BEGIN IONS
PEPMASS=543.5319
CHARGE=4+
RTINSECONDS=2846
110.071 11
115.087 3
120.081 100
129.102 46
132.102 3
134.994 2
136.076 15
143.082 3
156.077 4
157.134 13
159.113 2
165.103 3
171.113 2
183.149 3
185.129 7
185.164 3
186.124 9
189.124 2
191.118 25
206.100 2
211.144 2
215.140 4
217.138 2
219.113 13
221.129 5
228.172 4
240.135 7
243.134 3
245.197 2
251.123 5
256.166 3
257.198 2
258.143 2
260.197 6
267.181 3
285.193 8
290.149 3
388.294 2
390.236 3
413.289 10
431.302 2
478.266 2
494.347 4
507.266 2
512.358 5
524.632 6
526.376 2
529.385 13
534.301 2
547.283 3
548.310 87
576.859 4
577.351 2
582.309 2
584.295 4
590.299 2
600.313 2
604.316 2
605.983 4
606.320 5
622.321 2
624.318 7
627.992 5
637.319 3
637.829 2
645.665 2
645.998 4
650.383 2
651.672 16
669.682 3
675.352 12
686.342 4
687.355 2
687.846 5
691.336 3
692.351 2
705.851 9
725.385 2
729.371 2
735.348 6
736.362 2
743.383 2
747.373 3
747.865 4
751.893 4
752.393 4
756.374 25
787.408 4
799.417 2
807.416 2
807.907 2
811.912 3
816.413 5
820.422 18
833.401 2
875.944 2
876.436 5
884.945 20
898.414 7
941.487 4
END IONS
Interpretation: FAALEKTYYERLPYRNH - almost certain, 99%
Modified residues: none
Calculated monoisotopic mass: 2170.0960 Da
Bond coverage: 12 of 16
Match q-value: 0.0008
Source protein: CWF19-like protein 1 (CWF19L1, Q69YN2)
Position in protein: 194-210
Species: Homo sapiens
Measured neutral mass: 2170.098 Da
Stretches of unproven order: Y9-E10, P13-N16
Annotated peaks: 110.071 imm(H), 115.087 int AA-CO, 120.081 imm(F), 136.076 imm(Y), 143.082 int AA, 156.077 y1, 157.134 int AL-CO, 183.149 int LP-CO, 185.129 int AL, 191.118 a2, 211.144 int LP, 215.140 int LE-CO, 219.113 b2, 240.135 int EK-H2O, 243.134 int LE, 256.166 int AAL, 258.143 int EK, 290.149 b3, 478.266 y7^2, 547.283 y12^3, 590.299 y13^3, 624.318 y9^2, 627.992 y14^3, 651.672 y15^3, 675.352 y16^3, 686.342 y5, 705.851 y10^2, 747.373 y11-H2O^2, 747.865 y11-NH3^2, 756.374 y11^2, 799.417 y6, 811.912 y12-NH3^2, 820.422 y12^2, 875.944 y13-H2O^2, 876.436 y13-NH3^2, 884.945 y13^2, 941.487 y14^2

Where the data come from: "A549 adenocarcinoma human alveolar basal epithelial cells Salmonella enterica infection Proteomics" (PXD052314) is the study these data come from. Species listed for the study: Escherichia coli and Homo sapiens. Experimental condition: strain: A549; material: cells. Which protease was used? None; the peptides were measured undigested. Mass spectrometer: Orbitrap Exploris 480. Fragmentation method: HCD.